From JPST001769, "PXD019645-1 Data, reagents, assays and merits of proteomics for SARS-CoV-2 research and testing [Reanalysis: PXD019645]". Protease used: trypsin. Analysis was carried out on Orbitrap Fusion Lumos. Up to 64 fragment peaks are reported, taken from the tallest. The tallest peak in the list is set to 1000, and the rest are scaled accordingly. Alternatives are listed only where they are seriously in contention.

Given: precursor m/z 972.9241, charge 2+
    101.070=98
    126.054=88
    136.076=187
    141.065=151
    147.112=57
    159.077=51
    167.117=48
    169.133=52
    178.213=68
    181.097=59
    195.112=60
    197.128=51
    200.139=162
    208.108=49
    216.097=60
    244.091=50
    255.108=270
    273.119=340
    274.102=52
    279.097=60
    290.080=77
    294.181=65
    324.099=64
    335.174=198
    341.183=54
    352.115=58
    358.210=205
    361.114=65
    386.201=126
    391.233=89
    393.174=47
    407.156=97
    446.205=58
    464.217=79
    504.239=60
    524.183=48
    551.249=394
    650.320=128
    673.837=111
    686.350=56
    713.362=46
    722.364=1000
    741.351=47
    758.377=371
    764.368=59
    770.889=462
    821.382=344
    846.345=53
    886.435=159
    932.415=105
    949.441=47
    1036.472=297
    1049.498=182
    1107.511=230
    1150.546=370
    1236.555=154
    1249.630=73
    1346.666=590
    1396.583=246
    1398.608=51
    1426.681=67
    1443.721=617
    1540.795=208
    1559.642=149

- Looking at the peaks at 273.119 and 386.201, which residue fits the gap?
  It works out to 113.082, which fits leucine or isoleucine (L/I) (residue mass 113.084).

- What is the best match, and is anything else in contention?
  GTNIYC[Carbamidomethyl]EASQGNVSEGMK
Assignment confidence: 99%

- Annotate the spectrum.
  101.070 -> Q immonium, 136.076 -> Y immonium, 141.065 -> b2-H2O, 147.112 -> y1, 159.077 -> b2, 255.108 -> b3-H2O, 273.119 -> b3, 274.102 -> SEG internal, 335.174 -> y3, 358.210 -> a4, 386.201 -> b4, 446.205 -> y4-H2O, 464.217 -> y4, 524.183 -> YC[Carbamidomethyl]EA internal, 551.249 -> y5, 650.320 -> y6, 764.368 -> y7, 821.382 -> y8, 932.415 -> y9-NH3, 949.441 -> y9, 1036.472 -> y10, 1107.511 -> y11, 1236.555 -> y12, 1396.583 -> y13, 1559.642 -> y14

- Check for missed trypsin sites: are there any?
  None.

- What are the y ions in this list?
  y1, y3, y4, y5, y6, y7, y8, y9, y10, y11, y12, y13 and y14.

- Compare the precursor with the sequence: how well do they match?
  The calculated value is m/z 972.9249, and the resulting error is -0.9 ppm.